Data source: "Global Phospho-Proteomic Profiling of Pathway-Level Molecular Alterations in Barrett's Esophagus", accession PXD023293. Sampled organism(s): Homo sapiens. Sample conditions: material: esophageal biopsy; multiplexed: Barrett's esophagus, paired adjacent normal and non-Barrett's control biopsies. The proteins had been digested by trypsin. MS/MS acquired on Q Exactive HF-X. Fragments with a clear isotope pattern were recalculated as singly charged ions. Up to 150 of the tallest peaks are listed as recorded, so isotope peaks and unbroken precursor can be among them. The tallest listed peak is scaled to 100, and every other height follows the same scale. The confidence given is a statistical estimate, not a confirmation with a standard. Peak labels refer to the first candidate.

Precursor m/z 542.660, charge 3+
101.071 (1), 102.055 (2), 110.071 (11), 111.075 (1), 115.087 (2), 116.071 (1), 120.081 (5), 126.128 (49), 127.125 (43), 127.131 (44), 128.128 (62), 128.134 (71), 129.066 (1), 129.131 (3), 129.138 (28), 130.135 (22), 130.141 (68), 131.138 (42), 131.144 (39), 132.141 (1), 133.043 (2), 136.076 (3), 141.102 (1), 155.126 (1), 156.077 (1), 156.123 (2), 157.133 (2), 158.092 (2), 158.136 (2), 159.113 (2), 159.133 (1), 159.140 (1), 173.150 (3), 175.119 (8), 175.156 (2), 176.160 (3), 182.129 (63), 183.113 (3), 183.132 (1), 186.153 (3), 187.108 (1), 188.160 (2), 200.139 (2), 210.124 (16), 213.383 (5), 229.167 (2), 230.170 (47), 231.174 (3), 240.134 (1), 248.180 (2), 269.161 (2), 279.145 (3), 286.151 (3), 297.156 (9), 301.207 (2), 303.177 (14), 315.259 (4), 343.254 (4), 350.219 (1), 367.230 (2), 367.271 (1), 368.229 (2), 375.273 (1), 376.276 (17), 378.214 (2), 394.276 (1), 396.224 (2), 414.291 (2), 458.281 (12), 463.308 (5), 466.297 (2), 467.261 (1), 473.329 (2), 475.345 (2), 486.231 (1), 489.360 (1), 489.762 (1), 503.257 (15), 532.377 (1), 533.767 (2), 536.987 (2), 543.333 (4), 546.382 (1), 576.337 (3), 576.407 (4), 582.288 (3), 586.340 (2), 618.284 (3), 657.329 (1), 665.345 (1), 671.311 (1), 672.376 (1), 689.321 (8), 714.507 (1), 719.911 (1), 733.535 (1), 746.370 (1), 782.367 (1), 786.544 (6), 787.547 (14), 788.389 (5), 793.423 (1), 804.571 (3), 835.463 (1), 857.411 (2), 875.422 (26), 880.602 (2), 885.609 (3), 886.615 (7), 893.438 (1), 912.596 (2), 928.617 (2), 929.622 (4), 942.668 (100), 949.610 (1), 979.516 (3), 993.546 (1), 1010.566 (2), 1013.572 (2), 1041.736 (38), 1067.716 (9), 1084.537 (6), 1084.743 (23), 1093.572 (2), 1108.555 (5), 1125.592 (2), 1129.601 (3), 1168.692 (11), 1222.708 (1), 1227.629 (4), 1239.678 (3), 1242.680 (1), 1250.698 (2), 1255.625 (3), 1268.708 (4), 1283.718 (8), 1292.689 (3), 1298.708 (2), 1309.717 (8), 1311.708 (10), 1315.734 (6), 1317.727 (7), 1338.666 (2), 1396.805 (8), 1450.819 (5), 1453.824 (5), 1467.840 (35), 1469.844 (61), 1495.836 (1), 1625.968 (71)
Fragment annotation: 376.276 [y1 +K(tmt)] | 733.535 [y2 +K(tmt)] | 367.271 [y2++] | 880.602 [y3 +F] | 1168.692 [y5 +QC(cam)] | 1283.718 [y6 +D] | 343.254 [b1 +(tmt)-I] | 458.281 [b2 +D] | 586.340 [b3 +Q] | 746.370 [b4 +C(cam)] | 893.438 [b5 +F] | 1250.698 [b6 +K(tmt)] | 576.337 [y5-NH3++] | 875.422 [b5-H2O] | 315.259 [a1] | 1222.708 [a6] | 536.987 [precursor-NH3+++] | 1625.968 [precursor] | 101.071 [Q immonium] | 120.081 [F immonium] | 133.043 [C(cam) immonium] | 230.170 [whole tag] | 126.128 [reporter] | 127.125 [reporter] | 127.131 [reporter] | 128.128 [reporter] | 128.134 [reporter] | 129.131 [reporter] | 129.138 [reporter] | 130.135 [reporter] | 130.141 [reporter] | 131.138 [reporter] | 131.144 [reporter] | 132.141 [reporter 13C] | 231.174 [whole tag 13C]
Proposed peptides: {"(tmt)-IDQC(cam)FK(tmt)K(tmt)": "high"}
Calculated mass: 1624.9579 Da
Share of listed intensity explained: 51%
Backbone bonds with an ion: 6 of 6
Source protein: Sterile alpha motif domain-containing protein 9 (SAMD9, Q5K651)
Position in protein: 1498-1504
Organism: Homo sapiens